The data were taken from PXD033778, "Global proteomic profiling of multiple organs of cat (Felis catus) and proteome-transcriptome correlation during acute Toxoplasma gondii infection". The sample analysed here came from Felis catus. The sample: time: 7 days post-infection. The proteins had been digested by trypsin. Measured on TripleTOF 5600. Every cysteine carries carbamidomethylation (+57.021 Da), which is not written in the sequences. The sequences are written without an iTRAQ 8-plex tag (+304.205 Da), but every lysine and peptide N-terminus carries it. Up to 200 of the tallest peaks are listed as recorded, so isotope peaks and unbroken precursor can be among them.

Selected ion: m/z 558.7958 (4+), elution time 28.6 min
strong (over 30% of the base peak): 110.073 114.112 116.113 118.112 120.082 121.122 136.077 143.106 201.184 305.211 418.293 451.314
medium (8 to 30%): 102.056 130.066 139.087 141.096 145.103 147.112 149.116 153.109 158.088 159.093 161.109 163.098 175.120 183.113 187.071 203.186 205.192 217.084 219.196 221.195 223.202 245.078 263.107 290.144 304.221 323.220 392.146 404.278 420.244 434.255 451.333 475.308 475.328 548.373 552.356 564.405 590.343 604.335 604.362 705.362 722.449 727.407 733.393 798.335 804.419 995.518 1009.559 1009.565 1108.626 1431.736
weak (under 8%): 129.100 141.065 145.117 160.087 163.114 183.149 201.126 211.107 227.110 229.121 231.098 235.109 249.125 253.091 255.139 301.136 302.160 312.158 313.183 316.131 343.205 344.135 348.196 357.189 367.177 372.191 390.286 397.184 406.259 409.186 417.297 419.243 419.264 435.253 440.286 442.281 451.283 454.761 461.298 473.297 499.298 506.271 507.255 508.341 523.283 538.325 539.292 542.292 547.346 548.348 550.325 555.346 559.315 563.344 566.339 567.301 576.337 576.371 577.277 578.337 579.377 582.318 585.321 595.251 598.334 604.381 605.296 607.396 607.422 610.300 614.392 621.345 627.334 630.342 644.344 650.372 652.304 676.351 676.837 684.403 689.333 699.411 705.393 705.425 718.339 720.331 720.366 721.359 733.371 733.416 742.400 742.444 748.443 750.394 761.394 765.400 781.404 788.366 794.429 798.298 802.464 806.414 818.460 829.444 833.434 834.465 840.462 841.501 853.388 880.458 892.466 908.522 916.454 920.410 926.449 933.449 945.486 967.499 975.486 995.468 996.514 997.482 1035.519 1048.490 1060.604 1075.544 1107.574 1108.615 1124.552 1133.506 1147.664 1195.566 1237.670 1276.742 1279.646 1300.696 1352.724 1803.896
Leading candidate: LGEEFDEVTADDRK - 0.99
Elemental formula: C82[13C]14H154N24[15N]2O34 | Precursor error: +0.4 ppm | Matched intensity: 32% | Cleavages seen: 13 of 13 | Species: Felis catus | Precursor neutral mass: 2231.154 Da | Residues whose order the peaks leave open: none
Assigned peaks: 102.056 -> imm. E | 114.112 -> reporter ion | 116.113 -> reporter ion | 118.112 -> reporter ion | 121.122 -> reporter ion | 305.211 -> whole tag | 418.293 -> b1 | 419.243 -> y4^2 | 451.314 -> y1 | 454.761 -> y5^2 | 475.328 -> b2 | 576.371 -> a3 | 604.362 -> b3 | 607.422 -> y2 | 705.425 -> y3-NH3 | 722.449 -> y3 | 733.393 -> b4 | 750.394 -> y10^2 | 880.458 -> b5 | 908.522 -> y5 | 995.518 -> b6 | 996.514 -> b6 13C | 1009.559 -> y6 | 1108.626 -> y7 | 1124.552 -> b7 | 1237.670 -> y8 | 1352.724 -> y9